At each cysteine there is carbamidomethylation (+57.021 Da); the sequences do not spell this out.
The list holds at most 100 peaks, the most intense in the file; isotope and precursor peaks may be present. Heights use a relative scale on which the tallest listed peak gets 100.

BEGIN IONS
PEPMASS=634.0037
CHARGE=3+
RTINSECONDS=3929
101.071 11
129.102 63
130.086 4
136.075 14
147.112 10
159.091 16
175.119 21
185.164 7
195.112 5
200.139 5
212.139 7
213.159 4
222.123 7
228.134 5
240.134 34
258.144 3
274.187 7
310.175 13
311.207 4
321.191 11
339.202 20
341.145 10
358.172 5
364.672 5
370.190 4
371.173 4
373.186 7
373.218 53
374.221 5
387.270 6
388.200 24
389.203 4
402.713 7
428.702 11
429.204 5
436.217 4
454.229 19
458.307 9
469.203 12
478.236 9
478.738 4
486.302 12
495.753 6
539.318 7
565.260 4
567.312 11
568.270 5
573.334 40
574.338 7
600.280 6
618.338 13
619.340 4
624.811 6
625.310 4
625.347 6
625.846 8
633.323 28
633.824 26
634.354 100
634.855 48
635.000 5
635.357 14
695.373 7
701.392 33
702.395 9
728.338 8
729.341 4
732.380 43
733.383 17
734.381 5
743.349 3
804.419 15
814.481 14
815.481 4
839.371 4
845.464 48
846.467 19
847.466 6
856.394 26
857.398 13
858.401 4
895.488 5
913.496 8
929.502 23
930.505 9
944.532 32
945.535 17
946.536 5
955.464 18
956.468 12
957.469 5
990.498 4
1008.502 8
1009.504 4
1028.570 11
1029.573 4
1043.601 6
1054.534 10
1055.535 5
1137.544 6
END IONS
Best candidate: KMQPDQQVVINCAIVR isolated at M+1
Probability: 0.90
Alternative assignments: none
Mods: only the fixed ones; Molecular formula: C80H139N25O24S2; Monoisotopic mass: 1897.9866 Da; Matched intensity: 37%; Bond coverage: 12 of 15; Protein match: Vasodilator-stimulated phosphoprotein (VASP, P50552); Location: 53-68; Taxon: Homo sapiens; Observed mass: 1898.989 Da (M+1 peak); Order not shown by the fragments: K1-Q3, P4-D5
Fragment annotation:
  101.071 imm(Q)
  175.119 y1
  274.187 y2
  341.145 int QPD
  364.672 b6 2+
  370.190 b3-H2O
  371.173 b3-NH3
  387.270 y3
  388.200 b3
  389.203 b3 iso1
  428.702 b7 2+
  429.204 b7 2+ iso1
  458.307 y4
  469.203 int QPDQ
  478.236 b8 2+
  478.738 b8 2+ iso1
  568.270 int PDQQV
  600.280 b5
  618.338 y5
  619.340 y5 iso1
  728.338 b6
  729.341 b6 iso1
  732.380 y6
  733.383 y6 iso1
  734.381 y6 iso2
  839.371 b7-NH3
  845.464 y7
  846.467 y7 iso1
  847.466 y7 iso2
  856.394 b7
  857.398 b7 iso1
  858.401 b7 iso2
  944.532 y8
  945.535 y8 iso1
  946.536 y8 iso2
  955.464 b8
  956.468 b8 iso1
  957.469 b8 iso2
  1043.601 y9
  1054.534 b9
  1055.535 b9 iso1

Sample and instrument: organism=Homo sapiens. Experimental condition: method: strong cation exchange fractionation; extract: strong cation exchange peptide fraction; fraction: SCX fraction 5. Protein digestion was performed with trypsin. Fragmentation | HCD.